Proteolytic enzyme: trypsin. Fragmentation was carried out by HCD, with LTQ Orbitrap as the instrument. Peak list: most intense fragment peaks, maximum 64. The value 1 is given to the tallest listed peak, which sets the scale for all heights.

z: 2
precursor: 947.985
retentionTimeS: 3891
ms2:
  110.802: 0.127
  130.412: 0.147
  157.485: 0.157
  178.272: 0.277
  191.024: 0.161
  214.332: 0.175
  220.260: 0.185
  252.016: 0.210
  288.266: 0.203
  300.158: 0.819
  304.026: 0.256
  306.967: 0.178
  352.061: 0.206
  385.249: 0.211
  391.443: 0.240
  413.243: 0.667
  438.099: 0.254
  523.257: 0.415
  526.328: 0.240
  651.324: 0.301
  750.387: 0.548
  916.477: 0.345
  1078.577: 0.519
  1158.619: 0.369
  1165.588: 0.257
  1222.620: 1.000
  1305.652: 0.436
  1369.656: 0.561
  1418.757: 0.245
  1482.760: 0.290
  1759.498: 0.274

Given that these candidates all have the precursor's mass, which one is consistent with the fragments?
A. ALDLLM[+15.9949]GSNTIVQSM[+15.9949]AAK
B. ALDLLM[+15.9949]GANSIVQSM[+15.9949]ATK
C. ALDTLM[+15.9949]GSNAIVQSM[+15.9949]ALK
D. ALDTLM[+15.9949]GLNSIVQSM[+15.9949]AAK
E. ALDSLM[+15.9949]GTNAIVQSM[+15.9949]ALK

The answer is A. Counting the matched b and y ions gives 9 for A, 6 for B, 1 for C, 4 for D and 1 for E.

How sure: 99%
Peak annotations:
300.158	b_3
385.249	a_4
413.243	b_4
523.257	y_5
526.328	b_5
651.324	y_6
750.387	y_7
1158.619	y_12-CH4SO
1165.588	y_11
1222.620	y_12
1305.652	y_13-CH4SO
1369.656	y_13